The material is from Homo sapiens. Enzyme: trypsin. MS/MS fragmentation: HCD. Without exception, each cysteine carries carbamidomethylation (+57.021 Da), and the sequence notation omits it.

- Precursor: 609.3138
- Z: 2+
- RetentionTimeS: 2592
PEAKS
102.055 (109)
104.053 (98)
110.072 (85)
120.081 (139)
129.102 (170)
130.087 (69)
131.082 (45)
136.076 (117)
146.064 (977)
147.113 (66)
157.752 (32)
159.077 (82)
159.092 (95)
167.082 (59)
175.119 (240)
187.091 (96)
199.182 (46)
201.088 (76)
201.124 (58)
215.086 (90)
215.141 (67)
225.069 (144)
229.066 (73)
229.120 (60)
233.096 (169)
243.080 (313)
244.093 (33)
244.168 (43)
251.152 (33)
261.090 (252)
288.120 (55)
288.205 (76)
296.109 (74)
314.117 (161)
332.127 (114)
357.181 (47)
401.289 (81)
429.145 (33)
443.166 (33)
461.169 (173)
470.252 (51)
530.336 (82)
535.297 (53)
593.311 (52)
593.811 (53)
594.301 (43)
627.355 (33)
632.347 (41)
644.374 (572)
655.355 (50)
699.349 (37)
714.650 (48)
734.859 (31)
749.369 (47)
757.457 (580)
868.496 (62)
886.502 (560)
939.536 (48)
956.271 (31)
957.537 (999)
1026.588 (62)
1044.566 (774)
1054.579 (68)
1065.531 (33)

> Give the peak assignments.
E immonium = 102.06 | M immonium = 104.05 | int(SA-CO) = 131.08 | a1 = 146.06 | int(SA) = 159.08 | y1 = 175.12 | int(AE) = 201.09 | a2 = 233.10 | b2-H2O = 243.08 | int(NE) = 244.09 | b2 = 261.09 | int(SAE) = 288.12 | y2 = 288.21 | b3-H2O = 314.12 | b3 = 332.13 | y3 = 401.29 | b4 = 461.17 | y5 = 644.37 | y6 = 757.46 | y7-H2O = 868.50 | y7 = 886.50 | y8-H2O = 939.54 | y8 = 957.54 | y9 = 1044.57

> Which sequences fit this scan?
(+42.01)-MSAEINEIIR (0.99)

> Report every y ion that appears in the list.
y1, y2, y3, y5, y6, y7, y8 and y9.

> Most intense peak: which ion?
The peak at m/z 957.537 is assigned to y8, which represents the last 8 residues (AEINEIIR), charge 1+.

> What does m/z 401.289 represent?
The signal at m/z 401.289 is annotated y3: the last 3 residues (IIR), charge 1+.

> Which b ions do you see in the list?
b2, b3 and b4.